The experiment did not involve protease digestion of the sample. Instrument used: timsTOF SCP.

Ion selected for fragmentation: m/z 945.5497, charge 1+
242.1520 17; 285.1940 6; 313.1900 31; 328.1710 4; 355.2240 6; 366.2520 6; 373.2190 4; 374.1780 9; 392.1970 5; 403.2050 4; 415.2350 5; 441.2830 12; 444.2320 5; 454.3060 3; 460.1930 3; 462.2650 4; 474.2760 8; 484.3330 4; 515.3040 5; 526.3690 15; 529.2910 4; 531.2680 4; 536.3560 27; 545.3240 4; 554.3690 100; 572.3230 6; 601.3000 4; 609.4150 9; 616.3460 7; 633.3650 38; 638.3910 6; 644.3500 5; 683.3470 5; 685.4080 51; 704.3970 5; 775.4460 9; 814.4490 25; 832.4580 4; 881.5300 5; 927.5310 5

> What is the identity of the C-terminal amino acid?
Residue: leucine or isoleucine (L/I).

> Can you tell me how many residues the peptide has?
9 residues.

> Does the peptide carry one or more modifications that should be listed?
No modifications to list.

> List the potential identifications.
GLAAKLMEL [98%]

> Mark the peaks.
- 392.1970: y3
- 633.3650: y5
- 704.3970: y6
- 775.4460: y7
- 242.1520: b3
- 313.1900: b4
- 441.2830: b5
- 554.3690: b6
- 685.4080: b7
- 814.4490: b8
- 374.1780: y3-H2O
- 616.3460: y5-NH3
- 536.3560: b6-H2O
- 285.1940: a4
- 526.3690: a6
- 927.5310: precursor-H2O

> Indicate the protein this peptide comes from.
N-alpha-acetyltransferase 20 (NAA20, P61599), residues 87 to 95.

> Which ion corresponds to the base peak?
The signal at m/z 554.3690 is annotated b6: the first 6 residues (GLAAKL), charge 1+.

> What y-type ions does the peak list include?
y3, y5, y6 and y7.